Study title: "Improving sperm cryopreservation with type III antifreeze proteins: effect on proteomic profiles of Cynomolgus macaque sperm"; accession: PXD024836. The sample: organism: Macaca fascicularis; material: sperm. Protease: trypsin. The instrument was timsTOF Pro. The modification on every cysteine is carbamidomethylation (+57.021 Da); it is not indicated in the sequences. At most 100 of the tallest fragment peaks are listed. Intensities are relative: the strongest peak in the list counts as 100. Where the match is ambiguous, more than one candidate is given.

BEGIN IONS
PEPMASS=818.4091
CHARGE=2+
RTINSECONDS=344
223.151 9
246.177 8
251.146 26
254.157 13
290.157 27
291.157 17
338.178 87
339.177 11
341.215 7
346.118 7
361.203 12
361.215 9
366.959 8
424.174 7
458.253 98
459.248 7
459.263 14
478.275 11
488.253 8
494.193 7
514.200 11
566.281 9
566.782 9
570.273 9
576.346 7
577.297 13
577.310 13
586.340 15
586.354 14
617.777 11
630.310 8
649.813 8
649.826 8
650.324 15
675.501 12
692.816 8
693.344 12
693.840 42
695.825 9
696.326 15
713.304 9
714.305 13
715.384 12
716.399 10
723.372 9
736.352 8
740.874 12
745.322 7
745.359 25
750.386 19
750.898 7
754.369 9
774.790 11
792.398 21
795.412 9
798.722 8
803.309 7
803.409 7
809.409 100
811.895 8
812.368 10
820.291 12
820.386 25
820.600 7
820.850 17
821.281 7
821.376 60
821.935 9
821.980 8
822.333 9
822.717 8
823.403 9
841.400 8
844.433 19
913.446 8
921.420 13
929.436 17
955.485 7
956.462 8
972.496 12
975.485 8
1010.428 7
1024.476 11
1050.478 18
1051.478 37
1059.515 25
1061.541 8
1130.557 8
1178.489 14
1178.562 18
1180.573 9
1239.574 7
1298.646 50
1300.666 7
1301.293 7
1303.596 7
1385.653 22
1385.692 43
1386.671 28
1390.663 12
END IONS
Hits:
1. HLSPAASQEEKPDVK	0.99
Modified residues: none
Molecular formula: C70H114N20O25
Monoisotopic mass: 1634.8264 Da
Precursor mass error: -13.9 ppm
Backbone bonds with an ion: 12 of 14
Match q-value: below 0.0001
Annotation:
809.409	prec-H2O 2+
458.253	y4
338.178	b3
1298.646	y12
1385.692	y13
251.146	b2
745.359	b14 2+
1059.515	y9
792.398	b8
844.433	y7
1178.562	b11
1050.478	b10
586.354	y5
921.420	b9
577.310	b6
1390.663	b13
361.203	y3
740.874	y14-H2O 2+
693.344	y13 2+
972.496	y8
715.384	y6
223.151	a2
695.825	b13 2+
246.177	y2
736.352	b14-H2O 2+
649.826	y12 2+
1130.557	y10
488.253	b5-H2O
955.485	y8-NH3